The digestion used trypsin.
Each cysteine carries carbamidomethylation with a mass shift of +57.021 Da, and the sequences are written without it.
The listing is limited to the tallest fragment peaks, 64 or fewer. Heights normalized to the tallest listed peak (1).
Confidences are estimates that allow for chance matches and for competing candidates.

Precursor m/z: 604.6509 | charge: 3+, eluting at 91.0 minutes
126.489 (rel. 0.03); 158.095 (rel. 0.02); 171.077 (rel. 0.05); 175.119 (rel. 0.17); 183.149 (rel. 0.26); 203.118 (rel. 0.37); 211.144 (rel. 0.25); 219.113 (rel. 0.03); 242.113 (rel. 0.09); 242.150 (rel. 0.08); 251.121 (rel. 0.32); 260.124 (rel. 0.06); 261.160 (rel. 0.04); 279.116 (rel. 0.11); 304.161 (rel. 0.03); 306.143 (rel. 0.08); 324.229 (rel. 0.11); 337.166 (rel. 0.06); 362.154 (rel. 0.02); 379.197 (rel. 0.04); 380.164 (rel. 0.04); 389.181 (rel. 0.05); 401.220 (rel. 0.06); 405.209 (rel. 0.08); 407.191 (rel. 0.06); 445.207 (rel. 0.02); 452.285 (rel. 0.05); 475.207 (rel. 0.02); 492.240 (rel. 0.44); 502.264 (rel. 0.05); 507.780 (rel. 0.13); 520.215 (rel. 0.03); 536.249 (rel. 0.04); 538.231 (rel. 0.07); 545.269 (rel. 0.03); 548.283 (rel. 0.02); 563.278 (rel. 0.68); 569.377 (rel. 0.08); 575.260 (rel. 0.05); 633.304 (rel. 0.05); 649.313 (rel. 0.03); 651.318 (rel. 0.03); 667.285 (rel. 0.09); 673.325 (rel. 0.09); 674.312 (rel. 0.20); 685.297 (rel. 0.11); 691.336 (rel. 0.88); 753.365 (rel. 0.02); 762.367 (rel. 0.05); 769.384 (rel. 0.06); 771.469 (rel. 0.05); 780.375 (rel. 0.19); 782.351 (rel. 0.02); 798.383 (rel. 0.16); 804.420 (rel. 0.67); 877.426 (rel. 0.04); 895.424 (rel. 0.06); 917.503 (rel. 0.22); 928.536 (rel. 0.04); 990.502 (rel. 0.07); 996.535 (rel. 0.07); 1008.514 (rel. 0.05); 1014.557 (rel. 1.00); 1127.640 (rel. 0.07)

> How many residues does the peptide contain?
Peptide length = 16 residues.

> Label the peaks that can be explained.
{"y1": 175.119, "y2": 304.161, "y3": 405.209, "y4": 492.240, "y5": 563.278, "y6": 691.336, "y7": 804.420, "y8": 917.503, "y9": 1014.557, "y9^2": 507.780, "y10": 1127.640, "b2": 279.116, "b3": 380.164, "b5": 538.231, "b6": 685.297, "b7": 798.383, "b9": 1008.514, "y1-NH3": 158.095, "y5-H2O": 545.269, "y6-H2O": 673.325, "y6-NH3": 674.312, "y6-H2O^2": 337.166, "b3-H2O": 362.154, "b6-H2O": 667.285, "b7-H2O": 780.375, "b8-H2O": 877.426, "b9-H2O": 990.502, "a2": 251.121, "internal-LP-CO": 183.149, "internal-LP": 211.144, "internal-AF": 219.113, "internal-TSA-H2O": 242.113, "internal-LQ": 242.150, "internal-TSA": 260.124, "internal-FL": 261.160, "internal-SAF": 306.143, "internal-LPL": 324.229, "internal-TSAF": 407.191, "internal-PLLQ": 452.285}

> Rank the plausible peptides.
FMTSAFLPLLQASTER
Probability: 0.99
Close rivals: none in contention

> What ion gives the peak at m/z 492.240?
m/z 492.240 represents y4, namely the last 4 residues (STER), charge 1+.

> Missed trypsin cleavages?
It has none.

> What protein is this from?
Uncharacterized protein (SMACR_06851, A0A8S8ZPC3), residues 219 to 234.